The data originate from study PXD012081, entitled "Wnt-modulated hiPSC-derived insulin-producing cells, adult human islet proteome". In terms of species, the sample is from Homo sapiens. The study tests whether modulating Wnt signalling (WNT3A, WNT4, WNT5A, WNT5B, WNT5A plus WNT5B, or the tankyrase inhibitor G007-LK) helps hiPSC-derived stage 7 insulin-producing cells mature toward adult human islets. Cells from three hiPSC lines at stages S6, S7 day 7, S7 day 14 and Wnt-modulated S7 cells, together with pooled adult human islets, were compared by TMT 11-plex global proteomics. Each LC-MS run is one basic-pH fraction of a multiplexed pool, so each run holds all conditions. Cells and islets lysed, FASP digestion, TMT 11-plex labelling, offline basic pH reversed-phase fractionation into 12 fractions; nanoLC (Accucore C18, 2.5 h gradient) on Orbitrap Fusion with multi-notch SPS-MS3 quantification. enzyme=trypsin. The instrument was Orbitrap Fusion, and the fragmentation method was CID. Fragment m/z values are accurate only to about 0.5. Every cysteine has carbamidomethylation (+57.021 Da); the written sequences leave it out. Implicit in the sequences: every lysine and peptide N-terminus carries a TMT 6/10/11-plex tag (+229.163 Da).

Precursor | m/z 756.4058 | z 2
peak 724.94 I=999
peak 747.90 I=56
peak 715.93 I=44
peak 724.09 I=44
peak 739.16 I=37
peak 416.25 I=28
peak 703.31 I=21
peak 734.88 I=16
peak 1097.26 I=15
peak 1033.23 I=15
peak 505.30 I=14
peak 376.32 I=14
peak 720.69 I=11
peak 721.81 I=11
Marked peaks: b2 (416.25) | y2 (505.30) | y1 (376.32)
Best hit: ADTM[Oxidation]TLEEK - 0.90
Chemical formula: C58[13C]8H112N12[15N]2O23S; Precursor mass error: +1.1 ppm; Cleavages seen: 3 of 8; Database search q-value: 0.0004; Protein: Neuronal-specific septin-3 (SEPTIN3, Q9UH03); Residues: 209-217; Residues the ladder does not order: A1-D2, T3-E7